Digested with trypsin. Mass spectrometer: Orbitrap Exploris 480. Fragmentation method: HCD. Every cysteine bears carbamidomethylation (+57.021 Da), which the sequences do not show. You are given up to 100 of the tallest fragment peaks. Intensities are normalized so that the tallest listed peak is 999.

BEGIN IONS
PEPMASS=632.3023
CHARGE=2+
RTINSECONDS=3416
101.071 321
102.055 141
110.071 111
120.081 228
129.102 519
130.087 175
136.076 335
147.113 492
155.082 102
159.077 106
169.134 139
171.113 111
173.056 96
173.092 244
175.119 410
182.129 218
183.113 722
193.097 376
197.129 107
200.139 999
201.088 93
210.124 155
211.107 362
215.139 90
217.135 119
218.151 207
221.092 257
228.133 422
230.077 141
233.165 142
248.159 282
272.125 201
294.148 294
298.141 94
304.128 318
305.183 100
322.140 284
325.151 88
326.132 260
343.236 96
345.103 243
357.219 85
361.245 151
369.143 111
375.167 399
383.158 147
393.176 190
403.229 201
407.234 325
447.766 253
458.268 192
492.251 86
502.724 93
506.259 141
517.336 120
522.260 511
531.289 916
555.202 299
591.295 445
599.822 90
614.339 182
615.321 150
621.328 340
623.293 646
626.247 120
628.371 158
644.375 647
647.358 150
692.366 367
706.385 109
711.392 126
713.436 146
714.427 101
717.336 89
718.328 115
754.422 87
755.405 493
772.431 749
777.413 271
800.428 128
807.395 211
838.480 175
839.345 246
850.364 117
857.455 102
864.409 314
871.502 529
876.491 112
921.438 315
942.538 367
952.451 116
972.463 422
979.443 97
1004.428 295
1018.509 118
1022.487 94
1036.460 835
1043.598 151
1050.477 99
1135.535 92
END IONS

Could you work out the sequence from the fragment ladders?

At charge 2+, a precursor m/z of 632.3023 gives a neutral mass of 1262.590 Da.

Reading from the C-terminal end, the y series starts at water plus a proton (19.018):
y1 147.113: +128.095 = K
y2 294.148: +147.035 = M(+15.99)
y3 407.234: +113.086 = L/I
y4 522.260: +115.026 = D
y5 621.328: +99.068 = V
y6 692.366: +71.038 = A
y7 807.395: +115.029 = D
y8 864.409: +57.014 = G
y9 921.438: +57.029 = G
y10 1036.460: +115.022 = D
y11 1135.535: +99.075 = V
MH+ exceeds the last y ion by 128.06, corresponding to Q

Spectrum assigned to QVDGGDAVDLM(ox)K (calc. 1262.581 Da). These steps cannot tell L from I.

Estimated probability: 0.90
Matched peaks: {"a2+": 200.139, "y10+": 1036.460, "parent-H2O++": 623.293, "y1-H2O+": 129.102, "y4+": 522.260, "y1+": 147.113, "b2+": 228.133, "y10-CH4SO+": 972.463, "y6+": 692.366, "b2-NH3+": 211.107, "y5+": 621.328, "y3+": 407.234, "a1+": 101.071, "y9+": 921.438, "y8+": 864.409, "b6-NH3+": 555.202, "y2+": 294.148, "b3-NH3+": 326.132, "b9-H2O+": 839.345, "DGGD internal": 345.103, "y7+": 807.395, "VDG internal": 272.125, "y1-NH3+": 130.087, "y6-CH4SO+": 628.371, "b2-H2O+": 210.124, "b4-NH3+": 383.158, "DGG internal": 230.077, "b7-NH3+": 626.247, "b10-H2O+": 952.451, "y3-CH4SO+": 343.236, "y11+": 1135.535, "b3-H2O+": 325.151}